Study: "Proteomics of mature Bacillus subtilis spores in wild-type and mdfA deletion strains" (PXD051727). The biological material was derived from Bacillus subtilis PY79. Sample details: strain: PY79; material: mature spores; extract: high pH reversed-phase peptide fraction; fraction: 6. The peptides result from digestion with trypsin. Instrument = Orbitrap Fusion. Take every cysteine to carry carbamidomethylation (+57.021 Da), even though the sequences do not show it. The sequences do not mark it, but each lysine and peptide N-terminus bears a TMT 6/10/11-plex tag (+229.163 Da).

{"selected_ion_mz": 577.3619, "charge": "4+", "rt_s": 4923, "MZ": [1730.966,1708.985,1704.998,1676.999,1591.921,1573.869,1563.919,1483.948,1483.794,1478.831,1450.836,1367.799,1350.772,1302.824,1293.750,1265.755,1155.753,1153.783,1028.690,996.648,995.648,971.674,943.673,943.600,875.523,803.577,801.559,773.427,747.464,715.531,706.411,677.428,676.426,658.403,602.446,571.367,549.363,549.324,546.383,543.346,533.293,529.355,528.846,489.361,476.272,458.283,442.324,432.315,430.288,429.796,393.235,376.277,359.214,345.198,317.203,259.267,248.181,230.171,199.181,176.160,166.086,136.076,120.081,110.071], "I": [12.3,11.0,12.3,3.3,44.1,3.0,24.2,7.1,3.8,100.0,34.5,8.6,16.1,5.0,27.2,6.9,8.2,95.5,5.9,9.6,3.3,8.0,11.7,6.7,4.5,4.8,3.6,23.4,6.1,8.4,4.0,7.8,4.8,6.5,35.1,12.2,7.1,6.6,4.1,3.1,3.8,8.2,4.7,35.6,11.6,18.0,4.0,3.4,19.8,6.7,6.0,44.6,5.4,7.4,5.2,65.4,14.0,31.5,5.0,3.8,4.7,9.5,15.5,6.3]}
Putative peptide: EVLSDYKGQLILIK
Match confidence: firm
Modified residues: only the fixed ones
Molecular formula: C99[13C]12H187N20[15N]3O28
Theoretical neutral mass: 2305.4230 Da
Mass error: -1.9 ppm
Share of listed intensity explained: 55%
Cleavages seen: 12 of 13
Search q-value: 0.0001
Organism: Bacillus subtilis
Residues whose order the peaks leave open: Y6-K7
Fragment annotation: {"y1+": 376.277, "y2+": 489.361, "y3+": 602.446, "y4+": 715.531, "b1+": 359.214, "b2+": 458.283, "b3+": 571.367, "b4+": 658.403, "b5+": 773.427, "b7+": 1293.750, "b8+": 1350.772, "b9+": 1478.831, "b10+": 1591.921, "b11+": 1704.998, "a2+": 430.288, "a7+": 1265.755, "a9+": 1450.836, "a10+": 1563.919, "a11+": 1676.999, "KGQ internal": 543.346, "YKGQ internal": 706.411, "Imm-Y": 136.076, "intact tag": 230.171}
Likely interfering peptide: LVSFAQQNM(ox)GGGQF, 3+, precursor 576.96. Ions: y1+ 166.086, b2+ 442.324, b3+ 529.355, b4+ 676.426, b5+ 747.464, b6+ 875.523